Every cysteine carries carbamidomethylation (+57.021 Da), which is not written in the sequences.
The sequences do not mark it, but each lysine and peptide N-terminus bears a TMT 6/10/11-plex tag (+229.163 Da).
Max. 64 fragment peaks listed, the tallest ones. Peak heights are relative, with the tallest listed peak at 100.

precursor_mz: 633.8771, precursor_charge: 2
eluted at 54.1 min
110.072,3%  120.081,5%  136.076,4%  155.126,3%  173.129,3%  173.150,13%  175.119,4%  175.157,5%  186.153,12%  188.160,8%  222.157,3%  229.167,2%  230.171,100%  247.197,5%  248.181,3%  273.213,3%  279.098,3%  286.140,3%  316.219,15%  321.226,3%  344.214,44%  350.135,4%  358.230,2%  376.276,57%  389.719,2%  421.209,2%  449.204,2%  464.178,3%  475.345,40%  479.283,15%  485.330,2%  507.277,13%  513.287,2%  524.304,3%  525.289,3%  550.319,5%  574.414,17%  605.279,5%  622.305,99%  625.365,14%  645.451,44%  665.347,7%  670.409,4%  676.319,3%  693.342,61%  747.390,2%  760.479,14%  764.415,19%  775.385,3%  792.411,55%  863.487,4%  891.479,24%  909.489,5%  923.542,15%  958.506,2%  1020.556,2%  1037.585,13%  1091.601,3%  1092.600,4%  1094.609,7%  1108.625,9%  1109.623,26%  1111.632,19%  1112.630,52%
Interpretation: NYDAVVK
Posterior probability: 0.99
Calculated monoisotopic mass: 1265.7385 Da
Intensity explained: 73%
Backbone bonds with an ion: 6 of 6
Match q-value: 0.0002
Species: Drosophila melanogaster
Neutral mass: 1265.740 Da
Assignments:
- Y immonium, 136.08
- whole tag, 230.17
- int YD, 279.10
- int DAV, 286.14
- a1, 316.22
- b1, 344.21
- int YDA, 350.14
- y1, 376.28
- int YDAV, 449.20
- y2, 475.35
- a2, 479.28
- b2, 507.28
- y3, 574.41
- b3-NH3, 605.28
- b3, 622.31
- parent-NH3++, 625.37
- y4, 645.45
- a4, 665.35
- b4-NH3, 676.32
- b4, 693.34
- y5, 760.48
- a5, 764.42
- b5-NH3, 775.39
- b5, 792.41
- a6, 863.49
- b6, 891.48
- y6, 923.54

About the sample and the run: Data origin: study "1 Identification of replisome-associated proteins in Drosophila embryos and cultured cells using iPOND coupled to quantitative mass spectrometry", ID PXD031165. Taxonomy: Drosophila melanogaster. Recorded for this sample: extract: iPOND streptavidin pull-down of EdU-labelled nascent chromatin; multiplexed conditions: EdU pulse and thymidine chase replicates. Peptides were generated by digestion with trypsin. The fragments were produced by HCD.